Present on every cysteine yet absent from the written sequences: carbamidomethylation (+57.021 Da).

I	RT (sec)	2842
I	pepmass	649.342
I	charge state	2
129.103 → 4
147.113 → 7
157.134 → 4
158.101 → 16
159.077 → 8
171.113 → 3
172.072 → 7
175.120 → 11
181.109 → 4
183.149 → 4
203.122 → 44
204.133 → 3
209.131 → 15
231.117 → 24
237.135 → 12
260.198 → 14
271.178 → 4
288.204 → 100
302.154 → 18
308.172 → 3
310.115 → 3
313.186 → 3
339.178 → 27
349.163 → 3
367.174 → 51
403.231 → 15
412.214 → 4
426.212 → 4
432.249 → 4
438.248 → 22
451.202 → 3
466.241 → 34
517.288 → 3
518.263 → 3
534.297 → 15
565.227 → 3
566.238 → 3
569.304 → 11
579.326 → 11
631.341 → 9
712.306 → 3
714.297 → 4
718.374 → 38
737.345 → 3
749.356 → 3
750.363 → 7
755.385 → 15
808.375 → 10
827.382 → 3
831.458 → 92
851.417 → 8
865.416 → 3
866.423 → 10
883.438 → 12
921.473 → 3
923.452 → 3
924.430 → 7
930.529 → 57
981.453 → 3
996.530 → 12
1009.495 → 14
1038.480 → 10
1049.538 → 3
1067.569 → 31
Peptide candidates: {"MVALQWHGDLK": "near certain, 99%"}
Modifications: none
Formula: C59H92N16O15S
Matched intensity: 26%
Species: Brucella abortus
Neutral mass: 1296.669 Da
Assigned peaks: 129.103 = y1-H2O; 147.113 = y1; 203.122 = a2; 231.117 = b2; 260.198 = y2; 302.154 = b3; 310.115 = int HGD; 313.186 = int ALQ; 432.249 = y4; 569.304 = y5; 755.385 = y6; 866.423 = b7; 883.438 = y7; 923.452 = b8; 996.530 = y8; 1038.480 = b9; 1049.538 = y9-H2O; 1067.569 = y9
Further peaks fit a co-eluting peptide: TGAHVLSLDDLR, 2+, precursor 648.85. Ions: 159.077 = b2; 175.120 = y1; 288.204 = y2; 367.174 = b4; 403.231 = y3; 466.241 = b5; 579.326 = b6; 631.341 = y5; 718.374 = y6; 831.458 = y7; 930.529 = y8; 1009.495 = b10

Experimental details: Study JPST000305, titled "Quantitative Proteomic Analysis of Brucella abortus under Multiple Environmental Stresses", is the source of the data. Sample from Brucella abortus. The protein sample was treated with trypsin for digestion. Data were collected on Q Exactive.